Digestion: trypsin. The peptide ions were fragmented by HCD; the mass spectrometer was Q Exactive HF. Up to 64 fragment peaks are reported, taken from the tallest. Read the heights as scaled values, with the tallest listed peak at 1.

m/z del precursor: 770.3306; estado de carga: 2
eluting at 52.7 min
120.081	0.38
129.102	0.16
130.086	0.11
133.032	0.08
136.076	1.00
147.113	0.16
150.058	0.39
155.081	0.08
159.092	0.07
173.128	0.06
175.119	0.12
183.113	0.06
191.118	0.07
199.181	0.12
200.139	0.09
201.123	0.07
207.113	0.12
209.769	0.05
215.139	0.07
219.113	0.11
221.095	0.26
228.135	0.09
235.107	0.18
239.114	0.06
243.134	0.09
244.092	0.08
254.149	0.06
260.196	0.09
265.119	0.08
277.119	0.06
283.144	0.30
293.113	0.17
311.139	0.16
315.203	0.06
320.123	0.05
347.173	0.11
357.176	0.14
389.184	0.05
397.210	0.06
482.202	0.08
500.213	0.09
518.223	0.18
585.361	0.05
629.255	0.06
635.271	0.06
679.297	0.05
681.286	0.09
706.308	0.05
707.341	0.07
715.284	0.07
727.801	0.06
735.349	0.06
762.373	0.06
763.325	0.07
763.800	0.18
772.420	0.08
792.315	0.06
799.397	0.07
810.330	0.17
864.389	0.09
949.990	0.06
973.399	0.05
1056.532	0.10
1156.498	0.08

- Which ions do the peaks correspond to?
  136.076 (immonium Y) | 150.058 (y1) | 120.081 (immonium F) | 221.095 (y2) | 518.223 (internal-PGSFE) | 219.113 (b2) | 347.173 (b3) | 681.286 (internal-PGSFEY) | 864.389 (b8) | 1156.498 (b10) | 191.118 (a2) | 735.349 (b7) | 389.184 (internal-PGSF)

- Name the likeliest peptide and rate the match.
  FAQPGSFEYEYAM (99%)

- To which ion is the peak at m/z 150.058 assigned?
  The peak at m/z 150.058 belongs to y1, i.e. the last residue (M), charge 1+.

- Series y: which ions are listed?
  y1 and y2.

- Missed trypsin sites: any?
  Zero missed sites.

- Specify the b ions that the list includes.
  b2, b3, b7, b8 and b10.